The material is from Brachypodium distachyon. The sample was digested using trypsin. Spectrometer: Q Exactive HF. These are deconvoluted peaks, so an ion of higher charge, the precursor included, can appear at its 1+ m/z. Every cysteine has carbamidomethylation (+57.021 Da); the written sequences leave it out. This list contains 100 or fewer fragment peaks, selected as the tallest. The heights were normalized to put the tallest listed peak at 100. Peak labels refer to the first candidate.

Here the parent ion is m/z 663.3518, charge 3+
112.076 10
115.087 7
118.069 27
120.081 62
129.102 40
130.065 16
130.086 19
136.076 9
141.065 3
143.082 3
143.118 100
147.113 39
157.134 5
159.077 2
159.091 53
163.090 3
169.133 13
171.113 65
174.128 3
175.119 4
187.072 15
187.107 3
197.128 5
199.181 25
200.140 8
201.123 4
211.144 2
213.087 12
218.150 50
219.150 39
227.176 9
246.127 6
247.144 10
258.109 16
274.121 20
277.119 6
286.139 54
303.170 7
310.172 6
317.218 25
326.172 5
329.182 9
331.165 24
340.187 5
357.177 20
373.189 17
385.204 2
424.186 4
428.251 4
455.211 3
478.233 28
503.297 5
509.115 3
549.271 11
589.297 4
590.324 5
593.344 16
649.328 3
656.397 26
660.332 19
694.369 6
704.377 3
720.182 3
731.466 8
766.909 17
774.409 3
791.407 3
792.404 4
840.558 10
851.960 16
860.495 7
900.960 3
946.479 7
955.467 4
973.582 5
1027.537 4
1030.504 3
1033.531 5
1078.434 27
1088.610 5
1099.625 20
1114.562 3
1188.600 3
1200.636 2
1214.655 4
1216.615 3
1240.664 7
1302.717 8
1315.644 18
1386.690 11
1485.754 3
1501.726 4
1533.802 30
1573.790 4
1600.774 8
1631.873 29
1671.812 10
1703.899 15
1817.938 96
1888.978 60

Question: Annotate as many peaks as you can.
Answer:
129.102  y1-H2O
130.086  y1-NH3
143.118  a2
147.113  y1
159.077  int AD-CO
159.091  immonium W
171.113  b2
187.072  int AD
200.140  y2-H2O
201.123  y2-NH3
218.150  y2
258.109  int ADA
274.121  int SW
286.139  b3
317.218  y3
329.182  a4
357.177  b4
373.189  int SWV
503.297  y4
590.324  y5
704.377  y6
766.909  y13++
791.407  y7
851.960  y15++
900.960  y16-NH3++
1033.531  y9
1302.717  y11
1485.754  b14
1631.873  y14
1817.938  y16
1888.978  y17

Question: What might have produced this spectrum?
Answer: VADAVTELRELSNSWVAK
Conf.: almost certain, 99%

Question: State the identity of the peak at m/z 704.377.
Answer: m/z 704.377 corresponds to y6, i.e. the last 6 residues (NSWVAK), charge 1+.

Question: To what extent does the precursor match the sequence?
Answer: The calculated value is m/z 663.3531, and the resulting error is -2.0 ppm.

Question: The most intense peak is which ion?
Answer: Assignment for m/z 143.118: a2, i.e. the first 2 residues (VA), charge 1+, minus CO.